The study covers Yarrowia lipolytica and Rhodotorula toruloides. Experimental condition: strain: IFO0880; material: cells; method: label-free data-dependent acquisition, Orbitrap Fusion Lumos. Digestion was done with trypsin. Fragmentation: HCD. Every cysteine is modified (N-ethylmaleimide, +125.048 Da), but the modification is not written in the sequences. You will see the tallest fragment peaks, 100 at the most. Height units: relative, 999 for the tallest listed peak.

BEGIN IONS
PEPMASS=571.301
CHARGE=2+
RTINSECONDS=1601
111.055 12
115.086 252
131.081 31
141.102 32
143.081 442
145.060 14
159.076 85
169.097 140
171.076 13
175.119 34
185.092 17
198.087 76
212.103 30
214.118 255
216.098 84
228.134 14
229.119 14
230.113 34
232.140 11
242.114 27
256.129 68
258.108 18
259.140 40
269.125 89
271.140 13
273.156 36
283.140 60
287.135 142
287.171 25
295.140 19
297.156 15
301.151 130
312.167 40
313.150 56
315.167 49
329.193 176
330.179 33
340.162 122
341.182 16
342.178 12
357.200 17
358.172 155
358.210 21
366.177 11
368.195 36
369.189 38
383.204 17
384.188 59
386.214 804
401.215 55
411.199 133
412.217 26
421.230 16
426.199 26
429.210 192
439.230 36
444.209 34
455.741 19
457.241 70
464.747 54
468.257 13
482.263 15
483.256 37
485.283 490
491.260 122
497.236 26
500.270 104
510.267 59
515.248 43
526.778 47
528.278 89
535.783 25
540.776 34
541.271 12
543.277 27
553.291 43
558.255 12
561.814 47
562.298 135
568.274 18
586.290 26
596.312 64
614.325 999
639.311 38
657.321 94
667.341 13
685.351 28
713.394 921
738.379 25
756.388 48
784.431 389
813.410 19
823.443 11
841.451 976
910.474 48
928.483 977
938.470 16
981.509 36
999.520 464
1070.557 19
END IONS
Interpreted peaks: y1+ +R at 175.119, y2+ +G at 232.140, y3+ +P at 329.193, y4+ +G at 386.214, y5+ +V at 485.283, y6+ +E at 614.325, y7+ +V at 713.394, y7++ at 357.200, y8+ +A at 784.431, y9+ +G at 841.451, y9++ at 421.230, y10+ +S at 928.483, y10++ at 464.747, y11+ +A at 999.520, y12+ +A at 1070.557, y12++ at 535.783, b2+ +AA at 143.081, b3+ +A at 214.118, b4+ +S at 301.151, b5+ +G at 358.172, b6+ +A at 429.210, b7+ +V at 528.278, b8+ +E at 657.321, b9+ +V at 756.388, b10+ +G at 813.410, y3-NH3+ at 312.167, y4-NH3+ at 369.189, y5-NH3+ at 468.257, y6-H2O+ at 596.312, y9-H2O+ at 823.443, y10-H2O++ at 455.741, y11-H2O+ at 981.509, y11-H2O++ at 491.260, y12-H2O++ at 526.778, b4-H2O+ at 283.140, b5-H2O+ at 340.162, b6-H2O+ at 411.199, b7-H2O+ at 510.267, b8-H2O+ at 639.311, b9-H2O+ at 738.379, a2+ at 115.086, a4+ at 273.156, a5+ at 330.179, a6+ at 401.215, precursor-H2O++ at 562.298, internal-AS-CO at 131.081, internal-SG at 145.060, internal-AS at 159.076, internal-ASG-H2O at 198.087, internal-GPG at 212.103, internal-ASG at 216.098, internal-GAV at 228.134, internal-VE at 229.119, internal-AAS at 230.113, internal-AASG at 287.135, internal-SGAV at 315.167
Best candidate: AAASGAVEVGPGR
Confidence in the match: almost certain, 99%
Modified residues: none
Formula: C47H80N16O17
Calculated monoisotopic mass: 1140.5887 Da
Bonds covered: 12 of 12
Neutral mass: 1140.587 Da
Stretches of unproven order: none